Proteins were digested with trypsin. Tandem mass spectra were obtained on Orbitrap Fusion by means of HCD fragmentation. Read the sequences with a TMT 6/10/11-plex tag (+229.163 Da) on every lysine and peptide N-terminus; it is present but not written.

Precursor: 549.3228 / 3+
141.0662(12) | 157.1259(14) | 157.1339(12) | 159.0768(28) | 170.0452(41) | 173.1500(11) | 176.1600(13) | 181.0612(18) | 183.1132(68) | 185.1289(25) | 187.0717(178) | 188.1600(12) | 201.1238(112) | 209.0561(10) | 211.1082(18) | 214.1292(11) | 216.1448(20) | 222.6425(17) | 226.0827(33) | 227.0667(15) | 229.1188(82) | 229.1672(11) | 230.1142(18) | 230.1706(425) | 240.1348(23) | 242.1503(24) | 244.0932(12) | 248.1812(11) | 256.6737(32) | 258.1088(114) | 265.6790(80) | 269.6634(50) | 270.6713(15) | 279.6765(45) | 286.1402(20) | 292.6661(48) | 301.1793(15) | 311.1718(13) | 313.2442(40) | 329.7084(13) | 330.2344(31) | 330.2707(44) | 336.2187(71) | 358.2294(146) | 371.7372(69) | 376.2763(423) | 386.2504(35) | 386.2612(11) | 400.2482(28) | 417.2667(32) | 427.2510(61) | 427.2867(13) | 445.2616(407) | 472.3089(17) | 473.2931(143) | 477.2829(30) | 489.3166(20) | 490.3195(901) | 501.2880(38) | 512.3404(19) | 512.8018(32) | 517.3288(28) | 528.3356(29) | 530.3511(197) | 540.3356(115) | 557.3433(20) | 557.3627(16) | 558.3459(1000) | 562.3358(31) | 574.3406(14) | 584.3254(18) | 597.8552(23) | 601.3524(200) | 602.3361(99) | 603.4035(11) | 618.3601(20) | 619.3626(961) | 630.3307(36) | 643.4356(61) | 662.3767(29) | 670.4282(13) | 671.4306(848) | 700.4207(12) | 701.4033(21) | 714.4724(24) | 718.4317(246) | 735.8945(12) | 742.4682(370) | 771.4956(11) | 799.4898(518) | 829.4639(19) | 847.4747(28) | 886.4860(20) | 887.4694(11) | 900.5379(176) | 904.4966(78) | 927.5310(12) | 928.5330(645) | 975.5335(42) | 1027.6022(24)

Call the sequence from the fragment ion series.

A precursor at m/z 549.3228 with charge 3+ means a neutral mass of 1644.947 Da.

y series, read from the C-terminus, beginning at water plus a proton (19.018):
y1 376.2763: +357.2585 = K(+229.16)
y2 490.3195: +114.0432 = N
y3 619.3626: +129.0431 = E
y4 718.4317: +99.0691 = V
y5 847.4747: +129.0430 = E
y6 904.4966: +57.0219 = G
y7 975.5335: +71.0369 = A
Subtract the last y ion from the whole peptide (MH+): 670.42 = a gap (residues unknown)

b ions read from the N-terminal end; the starting point is a proton (1.007):
b1 358.2294: +357.2221 = Q with the terminal +229.16
b2 445.2616: +87.0322 = S
b3 558.3459: +113.0843 = L/I
b4 671.4306: +113.0847 = L/I
b5 742.4682: +71.0376 = A
b6 799.4898: +57.0216 = G
b7 928.5330: +129.0432 = E
b8 1027.6022: +99.0692 = V
From the last b ion to the whole peptide (MH+, less water): 600.34 = a gap (residues unknown)

Record: peptide QSIIAGEVENK, matched; mass 1644.945 Da, calculated. Telling L from I takes more than these masses.

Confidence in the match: 99%
Marked peaks:
mz,ion
376.2763,y1
490.3195,y2
619.3626,y3
718.4317,y4
847.4747,y5
904.4966,y6
975.5335,y7
601.3524,y9^2
358.2294,b1
445.2616,b2
558.3459,b3
671.4306,b4
742.4682,b5
799.4898,b6
928.5330,b7
1027.6022,b8
472.3089,y2-18
473.2931,y2-17
602.3361,y3-17
301.1793,y3-18^2
700.4207,y4-18
701.4033,y4-17
829.4639,y5-18
886.4860,y6-18
887.4694,y6-17
427.2510,b2-18
540.3356,b3-18
330.2344,a1
417.2667,a2
530.3511,a3
643.4356,a4
714.4724,a5
771.4956,a6
900.5379,a7
157.1339,IA-28 internal
159.0768,GE-28 internal
183.1132,SI-18 internal
185.1289,IA internal
187.0717,GE internal
201.1238,SI internal
211.1082,EV-18 internal
226.0827,EN-18 internal
229.1188,EV internal
242.1503,IAG internal
244.0932,EN internal
258.1088,AGE internal
286.1402,GEV internal
230.1706,tag ion